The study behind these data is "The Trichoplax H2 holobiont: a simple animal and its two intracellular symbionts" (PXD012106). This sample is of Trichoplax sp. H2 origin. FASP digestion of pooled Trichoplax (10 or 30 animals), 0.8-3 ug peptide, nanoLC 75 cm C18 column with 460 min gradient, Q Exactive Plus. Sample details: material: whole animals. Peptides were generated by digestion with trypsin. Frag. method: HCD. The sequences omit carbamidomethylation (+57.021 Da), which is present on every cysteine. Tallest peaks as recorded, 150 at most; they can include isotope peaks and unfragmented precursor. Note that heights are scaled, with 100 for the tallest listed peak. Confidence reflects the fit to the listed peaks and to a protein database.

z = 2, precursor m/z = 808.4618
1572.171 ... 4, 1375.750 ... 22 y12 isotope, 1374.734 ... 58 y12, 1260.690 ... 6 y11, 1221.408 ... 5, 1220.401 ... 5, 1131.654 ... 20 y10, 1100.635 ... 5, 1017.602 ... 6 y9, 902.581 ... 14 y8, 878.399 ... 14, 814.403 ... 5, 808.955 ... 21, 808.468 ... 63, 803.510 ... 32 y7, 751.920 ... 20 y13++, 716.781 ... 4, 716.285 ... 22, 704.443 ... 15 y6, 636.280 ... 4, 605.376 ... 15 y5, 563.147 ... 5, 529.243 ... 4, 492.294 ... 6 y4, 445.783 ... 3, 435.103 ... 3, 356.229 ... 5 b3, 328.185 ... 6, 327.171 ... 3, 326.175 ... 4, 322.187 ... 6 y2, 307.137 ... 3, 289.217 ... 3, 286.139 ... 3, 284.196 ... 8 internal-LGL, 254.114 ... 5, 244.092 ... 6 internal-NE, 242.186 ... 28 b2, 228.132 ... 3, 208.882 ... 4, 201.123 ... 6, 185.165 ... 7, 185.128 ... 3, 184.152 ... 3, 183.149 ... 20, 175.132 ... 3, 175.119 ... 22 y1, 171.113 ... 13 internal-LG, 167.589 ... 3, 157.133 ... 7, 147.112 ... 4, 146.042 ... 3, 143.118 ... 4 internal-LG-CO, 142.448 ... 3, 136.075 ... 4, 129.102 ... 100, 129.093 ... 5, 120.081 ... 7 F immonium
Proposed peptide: LKNENDVVVLGLFR
Est. probability: 0.99
Close rivals: none
Mods: none | Elemental formula: C73H122N20O21 | Calculated mass: 1614.9093 Da | Mass error: -0.2 ppm | Intensity explained: 46% | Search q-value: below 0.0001 | Protein match: Protein disulfide-isomerase (TRIADDRAFT_52862, B3RMN2) | Position in protein: 130-143 | Order taken from the database: G11-L12